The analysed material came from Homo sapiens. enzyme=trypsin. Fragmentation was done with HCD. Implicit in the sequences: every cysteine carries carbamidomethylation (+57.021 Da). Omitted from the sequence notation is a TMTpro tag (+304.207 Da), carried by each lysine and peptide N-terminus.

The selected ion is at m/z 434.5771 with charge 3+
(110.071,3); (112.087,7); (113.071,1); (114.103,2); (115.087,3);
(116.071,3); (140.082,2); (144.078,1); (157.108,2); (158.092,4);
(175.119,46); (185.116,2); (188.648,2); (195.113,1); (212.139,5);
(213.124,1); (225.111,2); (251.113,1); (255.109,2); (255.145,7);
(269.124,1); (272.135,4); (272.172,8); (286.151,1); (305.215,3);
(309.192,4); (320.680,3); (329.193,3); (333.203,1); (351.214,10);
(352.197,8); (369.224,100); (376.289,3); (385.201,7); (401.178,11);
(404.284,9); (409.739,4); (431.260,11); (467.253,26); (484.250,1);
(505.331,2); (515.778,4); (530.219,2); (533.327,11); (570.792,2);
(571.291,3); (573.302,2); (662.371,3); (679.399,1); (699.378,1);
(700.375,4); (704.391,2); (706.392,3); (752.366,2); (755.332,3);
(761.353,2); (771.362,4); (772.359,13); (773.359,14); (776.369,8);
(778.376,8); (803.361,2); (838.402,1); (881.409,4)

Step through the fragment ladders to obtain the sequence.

Neutral mass 1300.709 Da (precursor m/z 434.5771, 3+).

The y ladder begins at 19.018 (water plus a proton) and is read from the C-terminus:
y1 175.119: +156.101 = R
y2 272.172: +97.053 = P
y3 369.224: +97.052 = P
y4 484.250: +115.026 = D
The gap from the last y ion to the whole peptide (MH+) is 817.47, which corresponds to a gap (residues unknown)

From a start of one proton (1.007), the b ions read from the N-terminal end:
b1 404.284: +403.277 = V with the terminal +304.21
b2 533.327: +129.043 = E
b3 662.371: +129.044 = E

Between the cleavages of b 662.371 and y 484.250, by the precursor mass: 156.10 = R

The matched peptide reads VEERDPPR and has a calculated mass of 1300.706 Da.

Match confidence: 0.99
Peak labels: 369.224 = y3 | 175.119 = y1 | 467.253 = b5++ | 533.327 = b2 | 401.178 = internal ERD | 351.214 = y3-H2O | 404.284 = b1 | 272.172 = y2 | 352.197 = y3-NH3 | 255.145 = y2-NH3 | 385.201 = y6++ | 112.087 = imm R-NH3 | 515.778 = b6++ | 158.092 = y1-NH3 | 881.409 = y7-NH3 | 272.135 = internal RD | 409.739 = b4++ | 320.680 = y5++ | 305.215 = cleaved tag | 376.289 = a1 | 662.371 = b3 | 157.108 = y1-H2O | 530.219 = internal EERD | 185.116 = y3++ | 505.331 = a2 | 752.366 = y6-NH3 | 286.151 = internal ER | 195.113 = internal PP | 484.250 = y4